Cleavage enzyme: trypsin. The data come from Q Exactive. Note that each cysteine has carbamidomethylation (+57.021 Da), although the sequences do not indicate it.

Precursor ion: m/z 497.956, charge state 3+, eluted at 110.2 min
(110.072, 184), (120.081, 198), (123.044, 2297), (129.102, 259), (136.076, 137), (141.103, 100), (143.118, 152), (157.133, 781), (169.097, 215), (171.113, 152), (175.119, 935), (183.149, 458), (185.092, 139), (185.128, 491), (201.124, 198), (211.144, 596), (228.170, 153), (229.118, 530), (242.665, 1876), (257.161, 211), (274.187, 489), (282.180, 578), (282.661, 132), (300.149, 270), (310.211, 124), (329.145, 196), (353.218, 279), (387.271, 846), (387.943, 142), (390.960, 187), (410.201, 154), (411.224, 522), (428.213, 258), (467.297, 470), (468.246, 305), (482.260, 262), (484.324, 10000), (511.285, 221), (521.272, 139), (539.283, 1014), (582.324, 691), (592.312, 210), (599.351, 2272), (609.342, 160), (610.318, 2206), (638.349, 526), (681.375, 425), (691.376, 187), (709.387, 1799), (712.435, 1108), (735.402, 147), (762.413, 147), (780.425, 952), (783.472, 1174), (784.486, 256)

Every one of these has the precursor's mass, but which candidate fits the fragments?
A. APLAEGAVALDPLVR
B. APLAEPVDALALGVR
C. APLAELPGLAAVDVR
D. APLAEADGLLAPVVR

Selected: A, APLAEGAVALDPLVR. Tally of matched b and y ions: 16 for A, 6 for B, 6 for C and 6 for D.

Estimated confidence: very high, 99%
Peak labels: 175.119: y1, 274.187: y2, 387.271: y3, 484.324: y4, 242.665: y4^2, 599.351: y5, 712.435: y6, 783.472: y7, 169.097: b2, 282.180: b3, 353.218: b4, 482.260: b5, 539.283: b6, 610.318: b7, 709.387: b8, 780.425: b9, 257.161: y2-17, 467.297: y4-17, 582.324: y5-17, 521.272: b6-18, 592.312: b7-18, 691.376: b8-18, 762.413: b9-18, 141.103: a2, 511.285: a6, 143.118: internal AV-28, 157.133: internal LA-28, 171.113: internal AV, 183.149: internal PL-28, 185.128: internal LA, 201.124: internal LD-28, 211.144: internal PL, 229.118: internal LD, 310.211: internal PLV, 329.145: internal AEGA, 411.224: internal PLAE, 468.246: internal PLAEG